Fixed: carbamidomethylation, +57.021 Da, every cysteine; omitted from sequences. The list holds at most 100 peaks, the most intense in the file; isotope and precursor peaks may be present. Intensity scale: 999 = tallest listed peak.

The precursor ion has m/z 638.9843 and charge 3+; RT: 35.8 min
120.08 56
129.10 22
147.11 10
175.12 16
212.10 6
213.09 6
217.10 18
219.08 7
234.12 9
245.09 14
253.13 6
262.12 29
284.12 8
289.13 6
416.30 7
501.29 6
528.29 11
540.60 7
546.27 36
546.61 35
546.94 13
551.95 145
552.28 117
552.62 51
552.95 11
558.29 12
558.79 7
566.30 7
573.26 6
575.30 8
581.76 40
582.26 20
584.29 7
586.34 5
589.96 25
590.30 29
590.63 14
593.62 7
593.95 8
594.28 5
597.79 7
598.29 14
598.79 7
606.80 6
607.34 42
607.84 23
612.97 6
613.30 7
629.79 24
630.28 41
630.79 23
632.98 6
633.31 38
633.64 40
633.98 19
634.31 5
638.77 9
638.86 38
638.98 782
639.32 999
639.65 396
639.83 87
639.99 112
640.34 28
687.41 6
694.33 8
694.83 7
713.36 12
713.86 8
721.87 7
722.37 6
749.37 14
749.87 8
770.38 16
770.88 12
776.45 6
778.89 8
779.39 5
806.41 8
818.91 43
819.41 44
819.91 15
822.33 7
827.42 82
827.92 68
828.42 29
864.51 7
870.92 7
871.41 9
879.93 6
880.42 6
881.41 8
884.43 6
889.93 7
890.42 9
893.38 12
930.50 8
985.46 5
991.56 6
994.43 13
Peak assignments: 175.12 [y1], 528.29 [y4], 558.29 [y10^2+], 721.87 [y14^2+], 778.89 [y15^2+], 827.42 [y16^2+], 551.95 [y16^3+], 884.43 [y17^2+], 589.96 [y17^3+], 262.12 [b2], 694.33 [b14^2+], 870.92 [b17^2+], 713.36 [y14-NH3^2+], 770.38 [y15-NH3^2+], 818.91 [y16-NH3^2+], 245.09 [b2-NH3], 234.12 [a2], 632.98 [prec-H2O^3+], 633.31 [prec-NH3^3+], 638.98 [prec^3+], 212.10 [internal PGG], 120.08 [immonium F], 552.28 [y16^3+ isotope], 552.62 [y16^3+ 2nd isotope], 552.95 [y16^3+ 3rd isotope], 558.79 [y10^2+ isotope], 590.30 [y17^3+ isotope], 590.63 [y17^3+ 2nd isotope], 633.64 [prec-NH3^3+ isotope], 633.98 [prec-NH3^3+ 2nd isotope], 634.31 [prec-NH3^3+ 3rd isotope], 639.32 [prec^3+ isotope], 639.65 [prec^3+ 2nd isotope], 639.99 [prec^3+ 3rd isotope], 694.83 [b14^2+ isotope], 713.86 [y14-NH3^2+ isotope], 722.37 [y14^2+ isotope], 770.88 [y15-NH3^2+ isotope], 779.39 [y15^2+ isotope], 819.41 [y16-NH3^2+ isotope], 819.91 [y16-NH3^2+ 2nd isotope], 827.92 [y16^2+ isotope], 828.42 [y16^2+ 2nd isotope], 871.41 [b17^2+ isotope]
Match: FNPNGGGRPGGYGRPQQR 90%
Modified residues: none
Formula: C81H123N31O24
Calculated mass: 1913.9357 Da
Error: -2.4 ppm
Explained intensity: 81%
Bonds covered: 7 of 17
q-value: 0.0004
Observed mass: 1913.931 Da
Order not fixed by the main ion series: G5-R8, P9-R14, P15-Q17

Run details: Proteolytic enzyme: trypsin. Fragmentation by HCD; spectra measured on Orbitrap Exploris 480.